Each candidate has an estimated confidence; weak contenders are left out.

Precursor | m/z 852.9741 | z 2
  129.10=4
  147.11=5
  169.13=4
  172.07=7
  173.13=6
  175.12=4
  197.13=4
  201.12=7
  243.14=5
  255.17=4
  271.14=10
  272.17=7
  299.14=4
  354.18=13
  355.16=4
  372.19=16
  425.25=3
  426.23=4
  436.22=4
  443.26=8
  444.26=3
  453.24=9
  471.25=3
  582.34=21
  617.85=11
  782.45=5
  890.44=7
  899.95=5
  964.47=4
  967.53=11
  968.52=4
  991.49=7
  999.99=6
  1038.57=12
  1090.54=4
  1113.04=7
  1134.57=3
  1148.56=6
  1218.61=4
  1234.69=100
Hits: {"TVNGVPVAGQTVPVNPR": "99%"}
Molecular formula: C74H125N23O23; Backbone bonds with an ion: 9 of 16; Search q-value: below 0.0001; Protein match: ABC transporter (FRAAL4153, Q0RI76); Organism: Frankia alni; Observed mass: 1703.934 Da; Order not fixed by the main ion series: T1-V2, N3-G4, P6-V7, G9-Q10, T11-V12, P13-N15
Identified fragments:
  129.10=4 [?]
  147.11=5 [?]
  169.13=4 [VP-CO internal]
  172.07=7 [NG internal]
  173.13=6 [a2]
  175.12=4 [y1]
  197.13=4 [VP internal]
  201.12=7 [b2]
  243.14=5 [?]
  255.17=4 [?]
  271.14=10 [VNG internal]
  272.17=7 [y2]
  299.14=4 [?]
  354.18=13 [b4-H2O]
  355.16=4 [b4-NH3]
  372.19=16 [b4]
  425.25=3 [?]
  426.23=4 [QTVP internal]
  436.22=4 [?]
  443.26=8 [a5]
  444.26=3 [?]
  453.24=9 [b5-H2O]
  471.25=3 [b5]
  582.34=21 [y5]
  617.85=11 [y12^2+]
  782.45=5 [y7]
  890.44=7 [?]
  899.95=5 [?]
  964.47=4 [?]
  967.53=11 [y9]
  968.52=4 [?]
  991.49=7 [?]
  999.99=6 [?]
  1038.57=12 [y10]
  1090.54=4 [?]
  1113.04=7 [?]
  1134.57=3 [?]
  1148.56=6 [?]
  1218.61=4 [?]
  1234.69=100 [y12]
Likely co-fragmented peptide: TPSSLQVTPYGEPTAR/2 at m/z 852.44, with y4 444.26, y8 890.44, y9 991.49, y11 1218.61

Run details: The sample was sourced from Frankia alni ACN14a. Conditions of this sample: strain: ACN14a. For digestion, trypsin was used. Recorded on Q Exactive.